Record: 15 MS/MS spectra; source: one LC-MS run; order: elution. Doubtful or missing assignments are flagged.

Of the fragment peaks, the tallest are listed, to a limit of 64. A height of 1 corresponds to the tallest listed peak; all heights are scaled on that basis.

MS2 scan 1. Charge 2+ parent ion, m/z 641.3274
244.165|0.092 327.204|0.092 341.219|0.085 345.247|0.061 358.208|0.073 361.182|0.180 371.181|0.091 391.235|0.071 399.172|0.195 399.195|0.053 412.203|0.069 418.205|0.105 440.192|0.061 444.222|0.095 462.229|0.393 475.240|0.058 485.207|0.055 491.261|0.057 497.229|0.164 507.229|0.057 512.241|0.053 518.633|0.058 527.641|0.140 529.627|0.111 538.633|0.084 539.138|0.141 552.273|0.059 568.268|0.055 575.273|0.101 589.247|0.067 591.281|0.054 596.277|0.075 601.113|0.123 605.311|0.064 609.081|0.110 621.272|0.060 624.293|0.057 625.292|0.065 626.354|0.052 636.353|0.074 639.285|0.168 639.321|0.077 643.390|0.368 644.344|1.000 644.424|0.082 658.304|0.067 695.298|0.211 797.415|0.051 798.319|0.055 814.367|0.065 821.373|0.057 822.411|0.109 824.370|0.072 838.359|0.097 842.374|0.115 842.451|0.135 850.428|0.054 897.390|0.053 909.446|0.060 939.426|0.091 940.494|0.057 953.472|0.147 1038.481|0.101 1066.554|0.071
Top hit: ALEEHDFPVPK, probability 90%
Calculated monoisotopic mass: 1280.6401 Da
Share of listed intensity explained: 13%
Backbone bonds with an ion: 5 of 10
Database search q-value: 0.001
Peak labels: y2 244.165, b10^2+ 568.268, b6 695.298, a7 814.367, y7-NH3 822.411, b7-H2O 824.370, b7 842.374, b8 939.426, b9 1038.481

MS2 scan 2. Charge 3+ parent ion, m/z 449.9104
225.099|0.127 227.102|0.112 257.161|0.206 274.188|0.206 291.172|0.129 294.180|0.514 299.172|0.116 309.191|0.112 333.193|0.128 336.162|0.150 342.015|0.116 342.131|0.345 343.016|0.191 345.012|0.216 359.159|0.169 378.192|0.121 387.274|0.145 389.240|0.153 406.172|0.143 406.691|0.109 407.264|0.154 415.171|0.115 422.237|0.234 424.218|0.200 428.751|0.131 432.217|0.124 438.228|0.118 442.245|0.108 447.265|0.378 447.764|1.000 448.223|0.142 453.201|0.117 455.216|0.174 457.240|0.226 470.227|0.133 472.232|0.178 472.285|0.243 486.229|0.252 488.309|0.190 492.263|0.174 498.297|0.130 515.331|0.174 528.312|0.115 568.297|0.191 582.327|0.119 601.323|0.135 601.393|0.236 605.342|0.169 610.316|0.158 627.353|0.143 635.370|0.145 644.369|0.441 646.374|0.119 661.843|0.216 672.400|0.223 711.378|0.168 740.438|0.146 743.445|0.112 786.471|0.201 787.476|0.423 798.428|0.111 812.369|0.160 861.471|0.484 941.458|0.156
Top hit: KDDKPEDILFK, probability 99%
Calculated monoisotopic mass: 1346.7082 Da
Share of listed intensity explained: 26%
Backbone bonds with an ion: 6 of 10
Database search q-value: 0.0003
Peak labels: b2-NH3 227.102, y2 294.180, y5-H2O^2+ 309.191, b3-NH3 342.131, b3 359.159, b7-NH3^2+ 406.172, y3 407.264, y7-H2O^2+ 422.237, int PEDI 455.216, b4-NH3 470.227, int PEDIL 568.297, y10^2+ 610.316, y5 635.370, y7 861.471, b8 941.458

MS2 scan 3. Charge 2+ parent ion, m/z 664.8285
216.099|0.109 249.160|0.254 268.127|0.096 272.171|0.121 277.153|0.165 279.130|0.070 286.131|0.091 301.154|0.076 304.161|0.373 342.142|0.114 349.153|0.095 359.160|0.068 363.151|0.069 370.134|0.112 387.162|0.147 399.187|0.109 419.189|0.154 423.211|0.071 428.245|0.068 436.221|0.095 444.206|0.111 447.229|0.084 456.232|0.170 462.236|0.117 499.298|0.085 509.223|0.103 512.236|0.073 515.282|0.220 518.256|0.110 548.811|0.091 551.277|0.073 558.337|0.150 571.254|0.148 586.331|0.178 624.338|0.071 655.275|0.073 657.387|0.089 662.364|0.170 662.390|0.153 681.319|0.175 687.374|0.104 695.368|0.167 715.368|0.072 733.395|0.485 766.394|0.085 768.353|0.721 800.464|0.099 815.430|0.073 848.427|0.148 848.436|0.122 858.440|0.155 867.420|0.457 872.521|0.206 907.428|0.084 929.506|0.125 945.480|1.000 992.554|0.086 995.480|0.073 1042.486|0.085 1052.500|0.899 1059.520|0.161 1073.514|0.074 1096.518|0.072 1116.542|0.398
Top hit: LYGQVSYVDER, probability 99%
Calculated monoisotopic mass: 1327.6408 Da
Share of listed intensity explained: 33%
Backbone bonds with an ion: 8 of 10
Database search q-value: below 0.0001
Peak labels: a2 249.160, b2 277.153, y2 304.161, int YGQ 349.153, y3 419.189, b4 462.236, y4 518.256, y5 681.319, y6 768.353, y7 867.420, y8 995.480, y9 1052.500

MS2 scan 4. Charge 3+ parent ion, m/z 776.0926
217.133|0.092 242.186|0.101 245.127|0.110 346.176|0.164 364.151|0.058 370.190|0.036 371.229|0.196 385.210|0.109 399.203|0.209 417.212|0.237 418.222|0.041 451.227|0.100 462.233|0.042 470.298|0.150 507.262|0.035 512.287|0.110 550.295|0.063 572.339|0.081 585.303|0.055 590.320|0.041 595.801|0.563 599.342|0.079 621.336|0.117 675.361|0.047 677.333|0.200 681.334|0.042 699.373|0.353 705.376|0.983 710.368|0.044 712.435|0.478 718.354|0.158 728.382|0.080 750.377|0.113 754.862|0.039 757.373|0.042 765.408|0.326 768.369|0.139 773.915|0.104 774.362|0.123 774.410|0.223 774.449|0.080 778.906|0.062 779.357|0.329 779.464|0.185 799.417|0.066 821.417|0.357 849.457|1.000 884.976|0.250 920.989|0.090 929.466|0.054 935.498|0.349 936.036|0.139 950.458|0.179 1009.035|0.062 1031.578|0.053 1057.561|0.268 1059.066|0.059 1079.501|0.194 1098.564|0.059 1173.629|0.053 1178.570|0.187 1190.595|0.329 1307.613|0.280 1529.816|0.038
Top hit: LVPFTAPAPSTAAAETTKPLSAGK, probability 90%
Calculated monoisotopic mass: 2325.2580 Da
Share of listed intensity explained: 35%
Backbone bonds with an ion: 8 of 23
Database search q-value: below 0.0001
Peak labels: int PFT 346.176, int PFTA 417.212, y6 572.339, int PFTAPA 585.303, y22^3+ 705.376, y16^2+ 765.408, y18^2+ 849.457, y19^2+ 884.976, y20^2+ 935.498, y21^2+ 1009.035, y10 1031.578, y22^2+ 1057.561, y16 1529.816
Another precursor seems to contribute: LKEVEEAEAVFER, charge 2, m/z 774.90; its peaks: b2 242.186, b3 371.229, y3 451.227, b4 470.298, y4 550.295, b5 599.342, y5 621.336, b6 728.382, y6 750.377, b7 799.417, y7 821.417, y8 950.458, y9 1079.501, b10 1098.564, y10 1178.570, y11 1307.613

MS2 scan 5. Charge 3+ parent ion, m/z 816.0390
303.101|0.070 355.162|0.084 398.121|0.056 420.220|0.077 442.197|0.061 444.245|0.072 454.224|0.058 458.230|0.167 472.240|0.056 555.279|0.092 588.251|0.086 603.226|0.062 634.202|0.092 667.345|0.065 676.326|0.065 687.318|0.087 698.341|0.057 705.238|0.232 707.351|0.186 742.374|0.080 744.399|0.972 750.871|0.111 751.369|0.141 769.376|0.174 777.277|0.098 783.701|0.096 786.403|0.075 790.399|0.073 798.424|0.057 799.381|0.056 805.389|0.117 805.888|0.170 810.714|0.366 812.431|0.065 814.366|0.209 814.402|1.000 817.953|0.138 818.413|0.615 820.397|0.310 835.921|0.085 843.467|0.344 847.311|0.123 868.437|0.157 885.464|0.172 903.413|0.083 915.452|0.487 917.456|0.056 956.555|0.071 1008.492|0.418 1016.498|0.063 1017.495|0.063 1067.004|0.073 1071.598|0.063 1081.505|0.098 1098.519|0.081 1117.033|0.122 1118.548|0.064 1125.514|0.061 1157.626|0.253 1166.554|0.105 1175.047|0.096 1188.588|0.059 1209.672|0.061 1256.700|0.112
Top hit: (+42.01)-MESDEAAAVSPQATTPSGGTGASGPK, probability 90%
Calculated monoisotopic mass: 2445.0966 Da
Share of listed intensity explained: 19%
Backbone bonds with an ion: 10 of 25
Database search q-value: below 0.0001
Peak labels: b2 303.101, y11^2+ 458.230, b5 634.202, y16-H2O^2+ 698.341, b6 705.238, y16^2+ 707.351, y17^2+ 750.871, y17^2+ 13C 751.369, y19^2+ 835.921, b8 847.311, y11 915.452, y12 1016.498, y12 13C 1017.495, y14 1188.588
Another precursor seems to contribute: GESVVSNLVPVQSASR, charge 2, m/z 814.93; its peaks: y4 420.220, b5 472.240, y7 744.399, b8 786.403, y8 843.467, b9 885.464, y9 956.555, y11 1157.626, y12 1256.700

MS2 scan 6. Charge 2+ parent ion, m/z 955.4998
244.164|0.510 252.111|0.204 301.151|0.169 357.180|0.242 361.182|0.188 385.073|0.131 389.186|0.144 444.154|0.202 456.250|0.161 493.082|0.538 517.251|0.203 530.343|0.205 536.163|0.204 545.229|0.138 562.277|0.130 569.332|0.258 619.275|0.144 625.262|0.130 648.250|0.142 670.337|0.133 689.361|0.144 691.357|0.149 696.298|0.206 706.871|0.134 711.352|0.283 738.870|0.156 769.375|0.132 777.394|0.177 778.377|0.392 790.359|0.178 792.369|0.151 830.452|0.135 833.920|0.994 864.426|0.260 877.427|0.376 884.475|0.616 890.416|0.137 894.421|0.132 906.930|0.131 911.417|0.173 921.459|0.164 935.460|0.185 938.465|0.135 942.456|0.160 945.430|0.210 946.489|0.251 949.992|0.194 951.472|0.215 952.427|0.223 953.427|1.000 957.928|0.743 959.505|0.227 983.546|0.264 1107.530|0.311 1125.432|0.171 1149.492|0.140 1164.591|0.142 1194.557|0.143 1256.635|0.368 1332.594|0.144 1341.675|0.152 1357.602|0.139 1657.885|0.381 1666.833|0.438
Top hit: HNPGEVIHTLGWPLDPK, probability 60%
Peak labels: y2 244.164, b2 252.111, y5 569.332, b13-NH3^2+ 711.352, b15^2+ 833.920, precursor-H2O^2+ 946.489, b12 1341.675, b15 1666.833
Another precursor seems to contribute: ASAASYYSGWSMGAGSGLGK, charge 2, m/z 954.43; its peaks: b4 301.151, y9 777.394, y10 864.426, y12 1107.530, y13 1194.557

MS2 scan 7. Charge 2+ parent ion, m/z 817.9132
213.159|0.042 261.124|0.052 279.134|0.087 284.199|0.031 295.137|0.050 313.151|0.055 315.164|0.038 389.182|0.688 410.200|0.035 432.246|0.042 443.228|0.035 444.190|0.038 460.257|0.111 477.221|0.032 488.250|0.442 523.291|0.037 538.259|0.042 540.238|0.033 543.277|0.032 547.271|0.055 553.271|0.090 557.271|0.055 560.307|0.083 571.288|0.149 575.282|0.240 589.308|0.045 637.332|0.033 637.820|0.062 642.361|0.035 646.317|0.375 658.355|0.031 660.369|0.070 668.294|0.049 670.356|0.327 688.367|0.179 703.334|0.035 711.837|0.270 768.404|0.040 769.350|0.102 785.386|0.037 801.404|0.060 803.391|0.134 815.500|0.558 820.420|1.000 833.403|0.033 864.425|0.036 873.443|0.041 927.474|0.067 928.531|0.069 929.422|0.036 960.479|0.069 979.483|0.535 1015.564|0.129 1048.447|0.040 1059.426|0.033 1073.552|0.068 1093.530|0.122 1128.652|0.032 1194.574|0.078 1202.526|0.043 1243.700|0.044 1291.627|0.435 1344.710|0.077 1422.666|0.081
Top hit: LVMPTNPITDYNTR, probability 99%
Calculated monoisotopic mass: 1633.8134 Da
Share of listed intensity explained: 31%
Backbone bonds with an ion: 8 of 13
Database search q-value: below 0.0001
Peak labels: b2 213.159, int PTN-H2O 295.137, int PTN 313.151, int PTNP 410.200, int MPTN 444.190, y9-H2O^2+ 538.259, y9^2+ 547.271, y4 553.271, y11^2+ 646.317, y5 668.294, y12^2+ 711.837, y6 769.350, y7-H2O 864.425, y8 979.483, y9 1093.530, y10 1194.574, y11 1291.627, y12 1422.666

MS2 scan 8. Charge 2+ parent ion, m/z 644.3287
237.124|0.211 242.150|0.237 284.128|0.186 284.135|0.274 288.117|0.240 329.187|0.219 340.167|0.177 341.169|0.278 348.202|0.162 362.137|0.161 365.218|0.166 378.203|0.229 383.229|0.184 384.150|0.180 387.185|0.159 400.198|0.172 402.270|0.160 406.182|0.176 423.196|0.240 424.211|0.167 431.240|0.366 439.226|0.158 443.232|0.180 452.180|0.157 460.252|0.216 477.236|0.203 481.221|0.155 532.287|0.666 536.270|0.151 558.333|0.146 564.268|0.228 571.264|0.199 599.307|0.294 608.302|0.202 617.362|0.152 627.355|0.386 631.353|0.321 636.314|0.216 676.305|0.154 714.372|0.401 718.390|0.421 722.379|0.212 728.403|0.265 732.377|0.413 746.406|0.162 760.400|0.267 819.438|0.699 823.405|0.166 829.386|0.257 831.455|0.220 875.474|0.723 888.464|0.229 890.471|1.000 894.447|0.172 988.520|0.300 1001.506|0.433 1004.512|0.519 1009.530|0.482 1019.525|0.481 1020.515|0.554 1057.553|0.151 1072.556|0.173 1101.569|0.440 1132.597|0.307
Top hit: WPEFTANLPGR, probability 99%
Calculated monoisotopic mass: 1286.6408 Da
Share of listed intensity explained: 16%
Backbone bonds with an ion: 6 of 10
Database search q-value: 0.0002
Peak labels: b2 284.135, y3 329.187, y6 627.355, y7 728.403, y8 875.474, y9 1004.512, y10 1101.569

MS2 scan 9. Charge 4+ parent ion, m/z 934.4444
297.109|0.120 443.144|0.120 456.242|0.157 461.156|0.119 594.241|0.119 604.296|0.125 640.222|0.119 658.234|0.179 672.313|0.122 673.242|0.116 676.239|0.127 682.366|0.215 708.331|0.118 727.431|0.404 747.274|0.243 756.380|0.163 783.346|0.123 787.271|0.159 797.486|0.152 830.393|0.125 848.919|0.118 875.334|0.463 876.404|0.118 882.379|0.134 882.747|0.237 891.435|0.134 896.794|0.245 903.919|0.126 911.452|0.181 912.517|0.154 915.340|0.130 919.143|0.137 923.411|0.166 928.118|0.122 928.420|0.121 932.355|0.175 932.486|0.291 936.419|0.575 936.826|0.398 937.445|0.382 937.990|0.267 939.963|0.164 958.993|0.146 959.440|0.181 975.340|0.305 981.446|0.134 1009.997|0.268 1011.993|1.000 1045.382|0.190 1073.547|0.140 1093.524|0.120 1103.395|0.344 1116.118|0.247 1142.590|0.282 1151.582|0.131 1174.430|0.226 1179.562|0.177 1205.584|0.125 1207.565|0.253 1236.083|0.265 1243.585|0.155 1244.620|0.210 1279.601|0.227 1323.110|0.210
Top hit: LESGFNELSISSGGGGGYGSGSGFGM(+15.99)ISDVDPINTKPK, probability 90%
Calculated monoisotopic mass: 3733.7418 Da
Share of listed intensity explained: 22%
Backbone bonds with an ion: 10 of 37
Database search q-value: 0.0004
Peak labels: y7 797.486, y17^2+ 911.452, y8 912.517, y18^2+ 939.963, b9-H2O 959.440, y20^2+ 1011.993, y21^2+ 1093.524, y25^2+ 1207.565, y26^2+ 1236.083, y27^2+ 1279.601, y28^2+ 1323.110

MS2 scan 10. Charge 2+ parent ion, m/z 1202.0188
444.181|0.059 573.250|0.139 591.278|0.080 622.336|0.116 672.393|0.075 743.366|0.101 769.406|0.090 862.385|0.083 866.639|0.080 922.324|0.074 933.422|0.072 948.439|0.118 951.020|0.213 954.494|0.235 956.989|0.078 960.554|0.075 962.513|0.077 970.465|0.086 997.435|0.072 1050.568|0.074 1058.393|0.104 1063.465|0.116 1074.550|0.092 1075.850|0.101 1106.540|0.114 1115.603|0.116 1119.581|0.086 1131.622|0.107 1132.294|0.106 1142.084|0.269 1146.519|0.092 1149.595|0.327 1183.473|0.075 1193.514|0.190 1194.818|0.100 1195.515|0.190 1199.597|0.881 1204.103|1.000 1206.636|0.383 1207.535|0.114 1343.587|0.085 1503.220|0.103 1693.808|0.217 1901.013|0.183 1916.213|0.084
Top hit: KEEADEFVDFMEASGNNLDDK, probability 90%
Calculated monoisotopic mass: 2402.0220 Da
Share of listed intensity explained: 10%
Backbone bonds with an ion: 6 of 20
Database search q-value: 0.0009
Peak labels: b5 573.250, y8 862.385, y9 933.422, b8 948.439, b9 1063.465, y11 1193.514

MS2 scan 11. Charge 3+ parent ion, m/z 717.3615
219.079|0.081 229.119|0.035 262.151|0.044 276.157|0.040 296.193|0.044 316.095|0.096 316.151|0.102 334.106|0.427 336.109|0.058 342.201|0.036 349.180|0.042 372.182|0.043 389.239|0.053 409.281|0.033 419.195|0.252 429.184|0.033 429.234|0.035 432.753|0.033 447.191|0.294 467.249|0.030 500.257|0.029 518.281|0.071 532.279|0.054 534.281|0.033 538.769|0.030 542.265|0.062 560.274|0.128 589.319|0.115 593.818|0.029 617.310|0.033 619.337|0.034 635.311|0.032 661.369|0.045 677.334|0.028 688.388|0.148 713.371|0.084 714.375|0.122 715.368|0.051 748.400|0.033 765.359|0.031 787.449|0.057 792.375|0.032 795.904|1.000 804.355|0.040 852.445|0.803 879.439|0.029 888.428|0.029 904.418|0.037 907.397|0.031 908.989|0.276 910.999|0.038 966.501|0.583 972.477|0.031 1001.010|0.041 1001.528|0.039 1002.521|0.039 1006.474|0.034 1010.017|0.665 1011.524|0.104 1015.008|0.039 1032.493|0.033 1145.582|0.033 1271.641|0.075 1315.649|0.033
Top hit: MSDLIYRPEEEVVAELEK, probability 99%
Calculated monoisotopic mass: 2149.0613 Da
Share of listed intensity explained: 80%
Backbone bonds with an ion: 13 of 17
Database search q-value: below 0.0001
Peak labels: b2 219.079, int DL 229.119, y2 276.157, b3-H2O 316.095, int SDL 316.151, b3 334.106, int DLI 342.201, y3 389.239, a4 419.195, b4-H2O 429.184, int SDLI 429.234, b4 447.191, y4 518.281, a5 532.279, b5-H2O 542.265, b5 560.274, y5 589.319, y6 688.388, y12^2+ 714.375, y7 787.449, y13^2+ 795.904, y14^2+ 852.445, b7 879.439, y15^2+ 908.989, y16^2+ 966.501, y17-H2O^2+ 1001.010, y17^2+ 1010.017, y11 1271.641

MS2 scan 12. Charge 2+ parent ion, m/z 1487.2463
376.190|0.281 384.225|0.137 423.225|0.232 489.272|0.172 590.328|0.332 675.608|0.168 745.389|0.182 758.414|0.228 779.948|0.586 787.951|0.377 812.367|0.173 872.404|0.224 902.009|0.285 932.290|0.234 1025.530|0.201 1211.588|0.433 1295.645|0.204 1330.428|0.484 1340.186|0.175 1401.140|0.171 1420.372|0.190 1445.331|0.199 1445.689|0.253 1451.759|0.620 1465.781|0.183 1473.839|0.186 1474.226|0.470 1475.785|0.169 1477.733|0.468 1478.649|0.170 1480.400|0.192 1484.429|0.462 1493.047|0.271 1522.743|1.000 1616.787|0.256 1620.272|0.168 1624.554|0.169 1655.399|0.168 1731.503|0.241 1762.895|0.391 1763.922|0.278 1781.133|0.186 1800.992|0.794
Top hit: GNIVGLDLQDGEPVDPQLAGIFDNYSVK, probability 60%
Peak labels: int IFD 376.190, b4 384.225, y7 872.404, b10 1025.530, b12 1211.588, y24^2+ 1295.645, y13 1451.759, b15 1522.743, y16 1762.895

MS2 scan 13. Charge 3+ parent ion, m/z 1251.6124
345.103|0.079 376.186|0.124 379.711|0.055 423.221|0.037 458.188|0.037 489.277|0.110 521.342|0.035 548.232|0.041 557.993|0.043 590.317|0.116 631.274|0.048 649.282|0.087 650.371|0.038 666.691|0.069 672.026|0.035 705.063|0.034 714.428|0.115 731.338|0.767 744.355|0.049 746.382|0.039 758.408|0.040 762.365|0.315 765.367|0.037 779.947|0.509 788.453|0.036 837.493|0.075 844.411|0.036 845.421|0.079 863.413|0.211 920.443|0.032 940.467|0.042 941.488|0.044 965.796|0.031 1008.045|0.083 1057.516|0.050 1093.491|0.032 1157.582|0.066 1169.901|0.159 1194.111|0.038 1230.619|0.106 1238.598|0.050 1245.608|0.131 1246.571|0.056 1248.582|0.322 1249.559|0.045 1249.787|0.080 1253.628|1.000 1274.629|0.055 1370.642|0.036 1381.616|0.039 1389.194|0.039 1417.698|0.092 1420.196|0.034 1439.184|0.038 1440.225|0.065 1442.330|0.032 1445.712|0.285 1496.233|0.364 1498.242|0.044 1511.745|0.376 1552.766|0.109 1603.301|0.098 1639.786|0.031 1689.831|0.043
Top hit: FVEGDTITGGDLYATVFENTLMNHLVALPPDAM(+15.99)GK, probability 90%
Calculated monoisotopic mass: 3751.8114 Da
Share of listed intensity explained: 45%
Backbone bonds with an ion: 11 of 34
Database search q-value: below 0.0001
Peak labels: b3 376.186, int LPPD 423.221, b5 548.232, b6-H2O 631.274, b6 649.282, y7 731.338, b7-H2O 744.355, y14-H2O^2+ 746.382, b7 762.365, y8 844.411, b8 863.413, b9 920.443, y19^2+ 1057.516, y21^2+ 1157.582, precursor-H2O^3+ 1245.608, y23^2+ 1274.629, y27^2+ 1445.712, y28^2+ 1496.233, b28^2+ 1511.745, y29^2+ 1552.766, y30^2+ 1603.301, b16 1639.786

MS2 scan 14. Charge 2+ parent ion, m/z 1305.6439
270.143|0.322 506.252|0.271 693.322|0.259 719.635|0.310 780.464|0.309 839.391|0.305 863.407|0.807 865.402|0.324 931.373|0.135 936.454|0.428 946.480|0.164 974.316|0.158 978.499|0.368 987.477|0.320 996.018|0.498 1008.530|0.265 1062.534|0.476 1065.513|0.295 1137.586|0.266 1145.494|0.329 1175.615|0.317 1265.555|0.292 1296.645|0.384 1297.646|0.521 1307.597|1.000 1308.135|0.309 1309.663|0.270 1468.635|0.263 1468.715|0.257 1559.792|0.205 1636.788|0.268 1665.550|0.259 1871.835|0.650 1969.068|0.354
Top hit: IYSGLDTWDVDGLLGADLLSETEK, probability 90%
Calculated monoisotopic mass: 2609.2748 Da
Share of listed intensity explained: 20%
Backbone bonds with an ion: 6 of 23
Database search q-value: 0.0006
Peak labels: y4 506.252, b8 936.454, y10 1062.534, y11 1175.615, b11 1265.555, precursor-H2O^2+ 1296.645, y15 1559.792

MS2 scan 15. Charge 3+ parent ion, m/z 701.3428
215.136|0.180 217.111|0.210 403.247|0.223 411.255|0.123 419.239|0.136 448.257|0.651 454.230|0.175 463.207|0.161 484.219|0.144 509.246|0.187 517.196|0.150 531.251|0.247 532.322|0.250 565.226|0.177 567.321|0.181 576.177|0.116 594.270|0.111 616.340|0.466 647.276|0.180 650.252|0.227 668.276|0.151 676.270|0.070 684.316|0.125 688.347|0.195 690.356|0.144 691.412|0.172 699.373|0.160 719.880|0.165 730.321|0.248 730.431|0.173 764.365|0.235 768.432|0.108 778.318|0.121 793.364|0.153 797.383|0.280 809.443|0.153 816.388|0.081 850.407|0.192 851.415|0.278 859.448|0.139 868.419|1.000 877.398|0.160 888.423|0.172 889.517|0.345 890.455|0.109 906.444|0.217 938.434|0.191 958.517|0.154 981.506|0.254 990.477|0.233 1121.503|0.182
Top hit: MFVTDDDLALLADSFPGFK, probability 90%
Calculated monoisotopic mass: 2101.0078 Da
Share of listed intensity explained: 25%
Backbone bonds with an ion: 5 of 18
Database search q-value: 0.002
Peak labels: y4 448.257, b5 594.270, y7 797.383, y8-H2O 850.407, y8 868.419, y9 981.506, b10 1121.503

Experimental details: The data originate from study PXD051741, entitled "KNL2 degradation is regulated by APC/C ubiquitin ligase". Sample species: Arabidopsis thaliana. The sample: extract: IgG bead affinity purification, in-gel tryptic digest. Protein digestion was performed with trypsin. Acquired on maXis.